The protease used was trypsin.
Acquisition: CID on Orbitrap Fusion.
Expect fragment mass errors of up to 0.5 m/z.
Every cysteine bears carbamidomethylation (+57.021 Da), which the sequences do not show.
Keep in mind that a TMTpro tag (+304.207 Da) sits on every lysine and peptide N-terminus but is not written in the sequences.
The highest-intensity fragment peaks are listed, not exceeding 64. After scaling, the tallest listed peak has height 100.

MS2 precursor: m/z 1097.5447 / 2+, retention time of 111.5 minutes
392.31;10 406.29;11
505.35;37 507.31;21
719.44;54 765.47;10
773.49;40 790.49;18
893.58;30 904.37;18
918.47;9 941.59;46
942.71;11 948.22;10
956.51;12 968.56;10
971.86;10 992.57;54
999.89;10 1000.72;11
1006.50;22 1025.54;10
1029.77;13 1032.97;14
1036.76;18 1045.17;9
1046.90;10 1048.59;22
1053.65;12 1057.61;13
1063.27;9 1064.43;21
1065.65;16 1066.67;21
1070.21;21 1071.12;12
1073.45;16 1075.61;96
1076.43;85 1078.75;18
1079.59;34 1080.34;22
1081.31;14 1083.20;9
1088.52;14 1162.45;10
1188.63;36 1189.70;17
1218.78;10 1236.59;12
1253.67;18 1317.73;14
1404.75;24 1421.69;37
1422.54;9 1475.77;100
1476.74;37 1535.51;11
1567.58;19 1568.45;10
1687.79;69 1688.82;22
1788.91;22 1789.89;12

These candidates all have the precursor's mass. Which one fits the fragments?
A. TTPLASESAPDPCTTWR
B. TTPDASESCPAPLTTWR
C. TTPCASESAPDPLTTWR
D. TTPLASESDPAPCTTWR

Option B. Ion matches (b and y): 5 for A, 15 for B, 6 for C and 4 for D.

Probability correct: 0.99
Labelled peaks: y6 at 773.49; y8 at 941.59; y10 at 1188.63; y11 at 1317.73; y12 at 1404.75; y13 at 1475.77; y15 at 1687.79; y16 at 1788.91; b1 at 406.29; b2 at 507.31; b4 at 719.44; b5 at 790.49; b7 at 1006.50; b9 at 1253.67; b11 at 1421.69; b8-H2O at 1075.61; precursor-H2O^2+ at 1088.52; y8 13C at 942.71; y10 13C at 1189.70; b11 13C at 1422.54; y13 13C at 1476.74; y15 13C at 1688.82; y16 13C at 1789.89